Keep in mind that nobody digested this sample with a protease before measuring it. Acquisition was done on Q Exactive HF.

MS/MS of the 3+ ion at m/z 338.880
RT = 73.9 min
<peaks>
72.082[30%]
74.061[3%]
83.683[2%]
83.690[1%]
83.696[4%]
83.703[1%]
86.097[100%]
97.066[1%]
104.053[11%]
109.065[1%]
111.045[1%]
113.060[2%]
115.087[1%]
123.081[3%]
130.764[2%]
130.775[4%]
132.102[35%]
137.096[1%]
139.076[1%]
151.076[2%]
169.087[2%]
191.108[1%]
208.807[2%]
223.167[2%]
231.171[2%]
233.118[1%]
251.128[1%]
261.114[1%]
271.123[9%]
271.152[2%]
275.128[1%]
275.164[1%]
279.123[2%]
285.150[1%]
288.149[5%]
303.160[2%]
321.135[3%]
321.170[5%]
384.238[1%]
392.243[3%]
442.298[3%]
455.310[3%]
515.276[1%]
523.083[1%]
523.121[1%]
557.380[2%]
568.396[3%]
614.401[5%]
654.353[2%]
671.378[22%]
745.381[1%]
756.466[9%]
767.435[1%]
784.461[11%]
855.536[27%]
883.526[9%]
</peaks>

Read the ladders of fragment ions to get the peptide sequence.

The precursor at m/z 338.880 with charge 3+ has a neutral mass of 1013.618 Da.

The y-ion series, read from the C-terminus, with a start of 19.018 (water plus a proton):
y1 132.102: +113.084 = L/I
y2 231.171: +99.069 = V
y(n) 557.380: +326.209 = a stretch that the mass alone does not identify
y(n) 614.401: +57.021 = G
From the last y ion to the intact peptide (MH+): 400.22 = a stretch that the mass alone does not identify

We read the b series from the N-terminus, starting from a proton (1.007):
b2 288.149: +287.142 = a gap that may be M + R, or T + W (this step gives no order)
b(n) 515.276: +227.127 = a gap that may be A + R, or L/I + N, or Q + V (this step gives no order)
b(n) 671.378: +156.102 = R
b(n) 784.461: +113.083 = L/I
b(n) 883.526: +99.065 = V
Beyond the last b ion, up to the whole peptide (MH+, less water): 113.09 = L/I

The complement of y 614.401 lies 113.08 from b 288.149: L/I
The complement of y 557.380 lies 57.02 from b 515.276: G

These singly charged ions give only part of the sequence: [287.142 Da]LGGRLVL. Read L as L or I.

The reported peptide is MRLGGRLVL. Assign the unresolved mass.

MR weighs 287.142, for the gap of 287.142.
Its calculated mass is 1013.617 Da, and the precursor gives 1013.618.

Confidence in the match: 99%
Peak identities:
  132.10 y1
  231.17 y2
  557.38 y5
  614.40 y6
  442.30 y8²⁺
  288.15 b2
  515.28 b5
  671.38 b6
  784.46 b7
  883.53 b8
  271.12 b2-NH3
  654.35 b6-NH3
  767.44 b7-NH3
  756.47 a7
  855.54 a8
  271.15 GGR internal
  384.24 RLGG internal
  72.08 imm V
  86.10 imm L/I
  104.05 imm M